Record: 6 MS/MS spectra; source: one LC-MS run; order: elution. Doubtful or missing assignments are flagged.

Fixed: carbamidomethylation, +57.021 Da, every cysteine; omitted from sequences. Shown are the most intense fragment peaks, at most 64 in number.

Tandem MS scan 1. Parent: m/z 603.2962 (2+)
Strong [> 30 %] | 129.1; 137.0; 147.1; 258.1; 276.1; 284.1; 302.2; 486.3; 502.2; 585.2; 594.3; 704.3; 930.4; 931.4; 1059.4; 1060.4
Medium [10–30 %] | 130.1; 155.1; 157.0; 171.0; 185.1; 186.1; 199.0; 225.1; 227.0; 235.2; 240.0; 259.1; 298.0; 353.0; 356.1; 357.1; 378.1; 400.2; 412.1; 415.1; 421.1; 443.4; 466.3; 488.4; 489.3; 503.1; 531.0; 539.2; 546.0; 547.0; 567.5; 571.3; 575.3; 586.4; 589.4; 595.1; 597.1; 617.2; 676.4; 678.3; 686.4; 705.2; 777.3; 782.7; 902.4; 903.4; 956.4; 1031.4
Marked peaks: y1 = 147.1; y2 = 276.1; y4 = 502.2; b3 = 357.1; b4 = 486.3; b5 = 617.2; b6 = 704.3; b8 = 930.4; b9 = 1059.4; y2-H2O = 258.1; b2-NH3 = 227.0; a1 = 129.1; y9-H2O or a9 = 1031.4; precursor-H2O 2+ = 594.3; y4 isotope = 503.1; b6 isotope = 705.2; b8 isotope = 931.4; b9 isotope = 1060.4
Interpretation: RSLEMSPEEK
Match confidence: 0.99

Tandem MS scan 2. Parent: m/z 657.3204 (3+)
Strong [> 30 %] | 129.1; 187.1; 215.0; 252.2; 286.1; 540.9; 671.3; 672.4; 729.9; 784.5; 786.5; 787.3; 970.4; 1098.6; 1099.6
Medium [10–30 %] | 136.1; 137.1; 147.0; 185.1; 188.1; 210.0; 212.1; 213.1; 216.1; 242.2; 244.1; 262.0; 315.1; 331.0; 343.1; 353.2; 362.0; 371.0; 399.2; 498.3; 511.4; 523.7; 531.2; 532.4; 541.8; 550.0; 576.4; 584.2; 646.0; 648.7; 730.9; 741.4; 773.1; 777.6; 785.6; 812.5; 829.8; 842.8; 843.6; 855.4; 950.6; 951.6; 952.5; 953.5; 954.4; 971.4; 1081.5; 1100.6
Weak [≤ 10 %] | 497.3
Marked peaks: y2 = 331.0; y4 = 532.4; y12 2+ = 672.4; y13 2+ = 729.9; y14 2+ = 786.5; y15 2+ = 842.8; b3 = 286.1; b4 = 399.2; b8 = 741.4; b9 = 855.4; b11-H2O 2+ = 531.2
Interpretation: GDIIIDGGNSHFPDSNRR
Match confidence: 0.90

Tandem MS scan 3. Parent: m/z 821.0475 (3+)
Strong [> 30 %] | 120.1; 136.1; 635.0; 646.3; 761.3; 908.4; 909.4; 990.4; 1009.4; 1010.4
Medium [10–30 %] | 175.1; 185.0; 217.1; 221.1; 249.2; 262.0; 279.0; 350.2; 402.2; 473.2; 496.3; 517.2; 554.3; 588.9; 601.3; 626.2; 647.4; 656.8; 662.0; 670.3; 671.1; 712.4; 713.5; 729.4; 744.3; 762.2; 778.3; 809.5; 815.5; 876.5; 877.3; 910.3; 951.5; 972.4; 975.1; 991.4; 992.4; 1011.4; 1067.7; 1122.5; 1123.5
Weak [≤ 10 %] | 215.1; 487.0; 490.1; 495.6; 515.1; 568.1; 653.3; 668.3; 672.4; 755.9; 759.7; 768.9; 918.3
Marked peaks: y1 = 175.1; y3 = 402.2; y4 = 517.2; y5 = 646.3; y6 = 761.3; y7 = 908.4; y8 = 1009.4; y9 = 1122.5; y18 2+ = 1123.5; b2 = 217.1; b5 = 601.3; b6 = 729.4; b7 = 876.5; b8 = 990.4; b10 2+ = 635.0; b11 2+ = 670.3; y6-NH3 = 744.3; b8-H2O = 972.4; immonium F = 120.1; immonium Y = 136.1; y6 isotope = 762.2; b7 isotope = 877.3; y7 isotope = 909.4; y8 isotope = 1010.4
Interpretation: ESRLDQFNYDALTFDEDLNR
Match confidence: 0.99

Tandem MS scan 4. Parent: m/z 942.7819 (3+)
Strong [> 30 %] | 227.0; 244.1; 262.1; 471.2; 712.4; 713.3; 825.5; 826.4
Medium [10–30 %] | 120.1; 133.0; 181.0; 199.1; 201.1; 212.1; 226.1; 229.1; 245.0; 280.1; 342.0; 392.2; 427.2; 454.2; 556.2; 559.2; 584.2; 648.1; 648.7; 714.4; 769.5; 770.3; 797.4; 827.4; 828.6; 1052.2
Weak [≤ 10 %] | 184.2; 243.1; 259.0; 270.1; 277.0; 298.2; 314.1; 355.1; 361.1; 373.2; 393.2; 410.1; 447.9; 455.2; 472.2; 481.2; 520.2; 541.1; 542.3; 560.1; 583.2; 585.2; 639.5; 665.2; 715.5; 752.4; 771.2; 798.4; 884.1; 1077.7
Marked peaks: y1 = 133.0; y2 = 262.1; y3 = 361.1; y5 = 559.2; y7 = 770.3; b2 = 270.1; b4 = 454.2; b5 = 583.2; b6 = 712.4; b7 = 825.5; b13 2+ = 769.5; b18 2+ = 1077.7; y2-H2O = 244.1; y7-H2O = 752.4; a7 = 797.4; immonium F = 120.1; y5 isotope = 560.1; y7 isotope = 771.2; b7 isotope = 826.4
Interpretation: RIAIEEIPDEELEFEENPNPTVEN
Match confidence: 0.99

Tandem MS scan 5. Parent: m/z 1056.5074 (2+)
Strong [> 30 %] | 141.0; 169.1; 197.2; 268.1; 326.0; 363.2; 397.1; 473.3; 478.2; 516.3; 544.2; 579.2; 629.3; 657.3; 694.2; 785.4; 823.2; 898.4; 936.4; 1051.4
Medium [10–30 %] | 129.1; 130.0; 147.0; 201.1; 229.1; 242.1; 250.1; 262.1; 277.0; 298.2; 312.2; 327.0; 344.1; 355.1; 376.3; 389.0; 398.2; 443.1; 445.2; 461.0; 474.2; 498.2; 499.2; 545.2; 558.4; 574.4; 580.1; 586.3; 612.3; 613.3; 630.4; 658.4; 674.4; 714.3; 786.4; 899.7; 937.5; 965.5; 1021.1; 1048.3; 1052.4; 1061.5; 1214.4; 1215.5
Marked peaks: y1 = 147.0; y2 = 262.1; y3 = 363.2; y4 = 478.2; y5 = 579.2; y6 = 694.2; y7 = 823.2; y8 = 936.4; y9 = 1051.4; y10 = 1214.4; y17 2+ = 1021.1; b2 = 169.1; b3 = 268.1; b4 = 397.1; b5 = 544.2; b6 = 657.3; b7 = 785.4; b8 = 898.4; b9 = 1061.5; y1-H2O = 129.1; y4-NH3 = 461.0; b3-H2O = 250.1; a2 = 141.0; a5 = 516.3; a6 = 629.3; b4 isotope = 398.2; b5 isotope = 545.2; b6 isotope = 658.4; b7 isotope = 786.4; y8 isotope = 937.5; y9 isotope = 1052.4; y10 isotope = 1215.5
Interpretation: APVEFLQLYDLEDTDTDK
Match confidence: 0.99

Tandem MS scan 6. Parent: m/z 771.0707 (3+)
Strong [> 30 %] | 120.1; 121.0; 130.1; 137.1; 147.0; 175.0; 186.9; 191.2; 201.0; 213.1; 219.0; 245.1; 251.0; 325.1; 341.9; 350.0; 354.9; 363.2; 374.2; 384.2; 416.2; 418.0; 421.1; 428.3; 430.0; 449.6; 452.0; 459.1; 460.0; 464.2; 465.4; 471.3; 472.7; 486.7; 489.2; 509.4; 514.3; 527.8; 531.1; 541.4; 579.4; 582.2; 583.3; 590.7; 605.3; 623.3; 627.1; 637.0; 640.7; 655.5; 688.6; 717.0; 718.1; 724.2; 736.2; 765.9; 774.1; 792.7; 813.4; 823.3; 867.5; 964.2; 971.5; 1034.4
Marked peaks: none
Interpretation: none found

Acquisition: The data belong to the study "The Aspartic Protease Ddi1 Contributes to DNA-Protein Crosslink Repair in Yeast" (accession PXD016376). The sample originates from Saccharomyces cerevisiae. Chromatin pellets in 8 M urea, reduced/alkylated, Benzonase plus LysC then trypsin digestion, C18 desalting; 50 cm C18 nano-LC (nLC1000) on Orbitrap Fusion, HCD/EThcD fragmentation, ion-trap MS/MS, SILAC quantification. Sample conditions: material: chromatin fraction. The sample was digested using trypsin. The peptide ions were fragmented by HCD; the mass spectrometer was Orbitrap Fusion. Fragments were measured at unit resolution, so match them within 0.5 m/z.